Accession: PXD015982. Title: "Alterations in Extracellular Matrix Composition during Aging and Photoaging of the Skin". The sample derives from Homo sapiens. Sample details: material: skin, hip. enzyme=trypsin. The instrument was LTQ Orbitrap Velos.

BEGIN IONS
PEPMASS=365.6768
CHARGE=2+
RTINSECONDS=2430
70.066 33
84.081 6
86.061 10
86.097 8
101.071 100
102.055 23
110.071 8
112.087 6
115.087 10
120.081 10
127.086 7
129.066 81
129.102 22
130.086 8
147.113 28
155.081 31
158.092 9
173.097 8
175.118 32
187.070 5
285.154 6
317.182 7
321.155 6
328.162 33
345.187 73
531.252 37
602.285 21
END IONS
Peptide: GAAGEP(+15.99)GR
Chance of being right: 75%
Close rivals: other [25%]
Annotation:
70.066  immonium P
101.071  a2
102.055  immonium E
112.087  immonium R-NH3
129.066  b2
158.092  y1-NH3
175.118  y1
187.070  internal-GE
328.162  y3-NH3
345.187  y3
531.252  y5
602.285  y6